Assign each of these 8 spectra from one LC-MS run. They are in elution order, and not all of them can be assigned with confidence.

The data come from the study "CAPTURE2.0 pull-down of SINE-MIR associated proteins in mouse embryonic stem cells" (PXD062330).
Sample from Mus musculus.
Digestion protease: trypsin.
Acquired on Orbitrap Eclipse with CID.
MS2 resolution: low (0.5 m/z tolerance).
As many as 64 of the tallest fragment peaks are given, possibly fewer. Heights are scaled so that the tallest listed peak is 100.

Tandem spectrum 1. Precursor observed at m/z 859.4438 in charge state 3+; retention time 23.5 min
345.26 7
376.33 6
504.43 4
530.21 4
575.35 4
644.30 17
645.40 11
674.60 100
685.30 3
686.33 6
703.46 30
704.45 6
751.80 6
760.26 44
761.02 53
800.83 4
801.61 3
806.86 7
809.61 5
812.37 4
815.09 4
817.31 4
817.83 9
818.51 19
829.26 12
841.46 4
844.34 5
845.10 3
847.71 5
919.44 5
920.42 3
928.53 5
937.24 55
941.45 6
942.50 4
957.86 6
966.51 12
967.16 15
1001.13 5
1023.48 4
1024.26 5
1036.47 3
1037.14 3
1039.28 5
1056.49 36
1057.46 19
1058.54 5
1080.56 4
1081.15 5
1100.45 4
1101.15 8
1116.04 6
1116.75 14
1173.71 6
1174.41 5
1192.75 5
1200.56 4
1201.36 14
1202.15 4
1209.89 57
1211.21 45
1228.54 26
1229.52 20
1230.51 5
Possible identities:
1. [TMT6plex]-DANNPAEN[Deamidated]GDAK[TMT6plex]TDQAQK[TMT6plex] with an M+1 precursor (high, 90%)
Peak assignments: b1 at 345.26, y1 at 376.33, y2 at 504.43, b3 at 530.21, y3 at 575.35, b4 at 644.30, y8^2 at 674.60, y4 at 703.46, y4+i at 704.45, y10^2 at 760.26, b6 at 812.37, y11^2 at 817.83, y5 at 818.51, b12^2 at 829.26, y6 at 919.44, y6+i at 920.42, b14^2 at 937.24, b7 at 941.45, b7+i at 942.50, y14^2 at 966.51, b15^2 at 1001.13, y15^2 at 1023.48, b16^2 at 1036.47, b8 at 1056.49, b8+i at 1057.46, y16^2 at 1080.56, y17^2 at 1116.04, b10 at 1228.54, b10+i at 1229.52

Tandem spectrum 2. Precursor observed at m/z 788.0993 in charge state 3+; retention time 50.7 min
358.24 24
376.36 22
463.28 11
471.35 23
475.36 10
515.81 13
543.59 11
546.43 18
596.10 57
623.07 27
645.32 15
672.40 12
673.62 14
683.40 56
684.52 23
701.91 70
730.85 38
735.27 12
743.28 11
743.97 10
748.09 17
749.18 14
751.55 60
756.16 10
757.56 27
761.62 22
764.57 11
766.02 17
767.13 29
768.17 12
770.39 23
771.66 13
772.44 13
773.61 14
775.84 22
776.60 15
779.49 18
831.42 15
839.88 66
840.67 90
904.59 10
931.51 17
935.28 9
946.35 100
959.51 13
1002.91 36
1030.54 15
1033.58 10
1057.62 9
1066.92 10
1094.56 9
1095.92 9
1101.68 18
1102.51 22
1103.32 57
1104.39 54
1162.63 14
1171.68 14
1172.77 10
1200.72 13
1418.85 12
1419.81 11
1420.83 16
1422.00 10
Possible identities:
1. [TMT6plex]-QIPDLYPDRNESQISK[TMT6plex] with an M+1 precursor (moderate, 70%)
2. none of these (very low, 30%)
Peak assignments: b1 at 358.24, y1 at 376.36, y2 at 463.28, b2 at 471.35, y8^2 at 596.10, b4 at 683.40, b4+i at 684.52, y10^2 at 701.91, b5-17 at 779.49, y12^2 at 839.88, y14^2 at 946.35, b6 at 959.51, y15^2 at 1002.91, b8 at 1171.68, b8+i at 1172.77

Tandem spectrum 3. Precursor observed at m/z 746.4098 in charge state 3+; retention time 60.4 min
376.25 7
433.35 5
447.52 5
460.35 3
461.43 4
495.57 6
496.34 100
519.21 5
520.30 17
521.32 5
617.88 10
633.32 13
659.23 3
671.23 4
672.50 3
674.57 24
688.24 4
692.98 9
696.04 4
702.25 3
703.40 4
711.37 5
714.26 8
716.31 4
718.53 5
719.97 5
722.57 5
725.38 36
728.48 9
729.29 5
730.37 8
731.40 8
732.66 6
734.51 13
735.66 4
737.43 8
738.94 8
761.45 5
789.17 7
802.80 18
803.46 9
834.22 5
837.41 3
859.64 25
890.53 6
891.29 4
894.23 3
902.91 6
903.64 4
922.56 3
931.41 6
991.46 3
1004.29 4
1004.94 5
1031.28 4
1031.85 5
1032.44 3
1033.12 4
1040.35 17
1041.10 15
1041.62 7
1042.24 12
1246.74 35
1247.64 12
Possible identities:
1. [TMT6plex]-C[Carbamidomethyl]EK[TMT6plex]N[Deamidated]GWLEQISGK[TMT6plex] (very high, 99%)
Peak assignments: y1 at 376.25, y2 at 433.35, b4^2 at 496.34, b2 at 519.21, y3 at 520.30, y3+i at 521.32, b6^2 at 617.88, y4 at 633.32, b7^2 at 674.57, b8^2 at 738.94, y5 at 761.45, b9^2 at 802.80, b10^2 at 859.64, y6 at 890.53, b11^2 at 902.91, b4 at 991.46, y9 at 1246.74, y9+i at 1247.64

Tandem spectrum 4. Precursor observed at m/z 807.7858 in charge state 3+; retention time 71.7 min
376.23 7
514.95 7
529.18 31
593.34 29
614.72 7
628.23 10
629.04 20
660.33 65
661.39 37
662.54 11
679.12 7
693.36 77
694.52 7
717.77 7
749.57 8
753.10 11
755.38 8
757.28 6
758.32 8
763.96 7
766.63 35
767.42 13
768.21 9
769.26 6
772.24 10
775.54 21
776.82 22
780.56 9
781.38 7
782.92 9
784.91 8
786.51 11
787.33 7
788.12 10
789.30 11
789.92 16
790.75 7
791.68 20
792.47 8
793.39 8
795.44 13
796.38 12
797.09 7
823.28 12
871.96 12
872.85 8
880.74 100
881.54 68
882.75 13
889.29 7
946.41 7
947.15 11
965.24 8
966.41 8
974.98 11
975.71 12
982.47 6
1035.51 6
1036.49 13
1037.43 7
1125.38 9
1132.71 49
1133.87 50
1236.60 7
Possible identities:
1. [TMT6plex]-NIK[TMT6plex]LEQAEFIDMGPLSR with an M+2 precursor (moderate, 65%)
2. [TMT6plex]-N[Deamidated]IK[TMT6plex]LEQAEFIDMGPLSR with an M+1 precursor (very low, 25%)
3. [TMT6plex]-NIK[TMT6plex]LEQ[Deamidated]AEFIDMGPLSR with an M+1 precursor (very low, 5%)
Peak assignments under the best match: y5 at 529.18, y6 at 660.33, b8^2 at 693.36, y7-17 at 758.32, b9^2 at 766.63, y7 at 775.54, a3 at 786.51, b10^2 at 823.28, b11^2 at 880.74, b13^2 at 974.98, y9 at 1035.51

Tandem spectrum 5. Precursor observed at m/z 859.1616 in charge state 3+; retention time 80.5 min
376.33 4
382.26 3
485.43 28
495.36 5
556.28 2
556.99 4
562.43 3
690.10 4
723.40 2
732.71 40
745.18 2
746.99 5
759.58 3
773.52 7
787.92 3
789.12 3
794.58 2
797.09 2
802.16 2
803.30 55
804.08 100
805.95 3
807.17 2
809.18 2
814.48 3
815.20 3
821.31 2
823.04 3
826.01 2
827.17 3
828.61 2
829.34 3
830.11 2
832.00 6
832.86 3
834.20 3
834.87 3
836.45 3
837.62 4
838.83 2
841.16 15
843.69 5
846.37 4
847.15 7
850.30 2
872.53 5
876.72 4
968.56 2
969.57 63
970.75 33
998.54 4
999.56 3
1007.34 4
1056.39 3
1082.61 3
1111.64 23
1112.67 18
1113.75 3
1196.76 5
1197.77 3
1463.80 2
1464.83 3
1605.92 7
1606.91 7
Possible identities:
1. [TMT6plex]-MALVEPQIPGINIPPNVADK[TMT6plex] with an M+1 precursor (high, 90%)
Peak assignments: y1 at 376.33, y7^2 at 485.43, y3 at 562.43, b11^2 at 690.10, y12^2 at 732.71, b12^2 at 746.99, b5 at 773.52, b13^2 at 803.30, y6 at 872.53, y7 at 969.57, y7+i at 970.75, b7 at 998.54, b7+i at 999.56, y8 at 1082.61, b8 at 1111.64, b8+i at 1112.67, y9 at 1196.76, y9+i at 1197.77, y12 at 1463.80, b13 at 1605.92, b13+i at 1606.91

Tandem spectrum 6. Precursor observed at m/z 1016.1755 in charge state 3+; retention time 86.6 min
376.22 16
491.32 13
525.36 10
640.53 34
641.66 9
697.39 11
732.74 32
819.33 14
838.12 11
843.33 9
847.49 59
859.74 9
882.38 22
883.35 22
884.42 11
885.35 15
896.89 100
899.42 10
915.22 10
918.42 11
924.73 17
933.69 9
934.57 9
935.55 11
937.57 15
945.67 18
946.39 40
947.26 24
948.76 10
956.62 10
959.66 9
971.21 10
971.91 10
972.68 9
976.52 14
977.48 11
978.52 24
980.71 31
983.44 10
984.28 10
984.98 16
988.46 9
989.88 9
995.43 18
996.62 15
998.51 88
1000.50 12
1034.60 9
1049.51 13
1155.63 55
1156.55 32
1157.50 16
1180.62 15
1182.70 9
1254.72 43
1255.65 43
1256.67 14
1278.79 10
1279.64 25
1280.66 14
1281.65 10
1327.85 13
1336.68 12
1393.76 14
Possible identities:
1. [TMT6plex]-NFIMEGGAMVLADGGVVC[Carbamidomethyl]IDEFDK[TMT6plex] with an M+1 precursor (high, 85%)
2. none of these (very low, 15%)
Peak assignments: y1 at 376.22, y2 or b2 at 491.32, b10^2 at 640.53, b12^2 at 732.74, b15-18^2 at 838.12, y5 at 882.38, b16^2 at 896.89, y15^2 at 933.69, b17^2 at 946.39, b7 at 978.52, y6 at 995.43, y17^2 at 1034.60, b8 at 1049.51, y7 at 1155.63, y7+i at 1156.55, b9 at 1180.62, y8 at 1254.72, y8+i at 1255.65, b10 at 1279.64, b10+i at 1280.66, y9-17 at 1336.68, y10-17 at 1393.76

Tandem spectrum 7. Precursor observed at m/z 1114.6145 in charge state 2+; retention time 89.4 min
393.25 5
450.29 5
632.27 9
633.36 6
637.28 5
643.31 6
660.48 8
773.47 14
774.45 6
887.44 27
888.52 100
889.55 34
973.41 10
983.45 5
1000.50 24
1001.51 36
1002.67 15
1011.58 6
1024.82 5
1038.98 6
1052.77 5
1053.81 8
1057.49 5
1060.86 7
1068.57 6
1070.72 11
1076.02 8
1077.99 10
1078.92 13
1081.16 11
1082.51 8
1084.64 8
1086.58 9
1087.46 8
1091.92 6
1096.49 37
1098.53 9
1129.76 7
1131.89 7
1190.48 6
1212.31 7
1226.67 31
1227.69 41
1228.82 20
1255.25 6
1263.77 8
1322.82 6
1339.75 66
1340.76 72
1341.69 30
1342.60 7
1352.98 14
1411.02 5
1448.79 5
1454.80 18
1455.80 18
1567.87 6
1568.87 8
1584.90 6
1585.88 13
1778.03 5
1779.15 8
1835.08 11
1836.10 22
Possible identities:
1. [TMT6plex]-YGPLLDLPELPFPELER with an M+1 precursor (very high, 99%)
Peak assignments: b1 at 393.25, b2 at 450.29, a4 at 632.27, y5 at 643.31, b4 at 660.48, b5 at 773.47, b5+i at 774.45, y7 at 887.44, b6 at 888.52, b6+i at 889.55, y8 at 1000.50, b7 at 1001.51, b7+i at 1002.67, a8 at 1070.72, b8 at 1098.53, y10 at 1226.67, b9 at 1227.69, b9+i at 1228.82, y11 at 1339.75, b10 at 1340.76, b10+i at 1341.69, y12 at 1454.80, y12+i at 1455.80, y13 at 1567.87, b12 at 1584.90, y15 at 1778.03, y16 at 1835.08

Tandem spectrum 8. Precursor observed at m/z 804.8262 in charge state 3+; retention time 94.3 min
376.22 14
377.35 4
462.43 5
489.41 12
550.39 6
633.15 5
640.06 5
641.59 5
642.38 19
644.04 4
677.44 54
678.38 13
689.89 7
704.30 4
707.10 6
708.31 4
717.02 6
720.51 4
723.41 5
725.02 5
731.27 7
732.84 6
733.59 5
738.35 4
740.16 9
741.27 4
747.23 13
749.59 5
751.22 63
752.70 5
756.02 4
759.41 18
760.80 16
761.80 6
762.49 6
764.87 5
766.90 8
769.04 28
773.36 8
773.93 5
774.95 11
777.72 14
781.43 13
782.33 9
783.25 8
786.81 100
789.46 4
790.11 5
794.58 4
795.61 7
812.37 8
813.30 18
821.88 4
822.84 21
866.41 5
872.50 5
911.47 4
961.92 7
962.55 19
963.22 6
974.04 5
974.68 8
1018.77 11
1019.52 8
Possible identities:
1. [TMT6plex]-ELLDGNQVLAAFVPLLLK[TMT6plex] with an M+1 precursor (low, 50%)
2. [TMT6plex]-ELLDGN[Deamidated]QVLAAFVPLLLK[TMT6plex] (very low, 10%)
3. none of these (low, 40%)
Peak assignments under the best match: y1 at 376.22, y1+i at 377.35, y2 at 489.41, b11^2 at 677.44, y11^2 at 707.10, b12^2 at 751.22